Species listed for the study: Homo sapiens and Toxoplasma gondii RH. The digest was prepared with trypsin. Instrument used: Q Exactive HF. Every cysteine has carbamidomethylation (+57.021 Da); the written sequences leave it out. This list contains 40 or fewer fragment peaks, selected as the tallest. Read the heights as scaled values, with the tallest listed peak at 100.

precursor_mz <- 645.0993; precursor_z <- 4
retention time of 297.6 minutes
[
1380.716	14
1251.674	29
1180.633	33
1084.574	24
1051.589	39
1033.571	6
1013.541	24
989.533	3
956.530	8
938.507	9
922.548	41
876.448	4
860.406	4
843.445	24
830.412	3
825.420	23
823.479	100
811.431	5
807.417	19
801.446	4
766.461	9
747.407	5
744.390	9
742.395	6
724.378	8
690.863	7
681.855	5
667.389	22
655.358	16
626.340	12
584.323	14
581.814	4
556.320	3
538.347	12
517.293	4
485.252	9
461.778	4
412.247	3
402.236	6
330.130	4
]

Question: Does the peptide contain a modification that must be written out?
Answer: No, none to report.

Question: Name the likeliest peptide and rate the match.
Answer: TFVHVASTIGALEAEEVGVEHLLR
Match probability: 99%

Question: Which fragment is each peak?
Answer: y4+ (538.347); y5+ +E (667.389); y6+ +V (766.461); y7+ +G (823.479); y7++ (412.247); y8+ +V (922.548); y8++ (461.778); y9+ +E (1051.589); y10+ +E (1180.633); y11+ +A (1251.674); y11++ (626.340); y12+ +E (1380.716); y12++ (690.863); y13++ +L (747.407); y15++ +GA (811.431); b4+ (485.252); b5+ +V (584.323); b6+ +A (655.358); b7+ +S (742.395); b8+ +T (843.445); b9+ +I (956.530); b10+ +G (1013.541); b11+ +A (1084.574); y9-H2O+ (1033.571); y9-H2O++ (517.293); y10-H2O++ (581.814); y12-H2O++ (681.855); b7-H2O+ (724.378); b8-H2O+ (825.420); b9-H2O+ (938.507); int(EAE) (330.130)

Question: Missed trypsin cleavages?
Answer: No site was missed.

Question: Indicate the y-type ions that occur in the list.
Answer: y4, y5, y6, y7, y8, y9, y10, y11, y12, y13 and y15.

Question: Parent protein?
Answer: 26S proteasome regulatory subunit, putative (BN1205_016350, B9PHD3, Toxoplasma gondii), residues 179 to 202.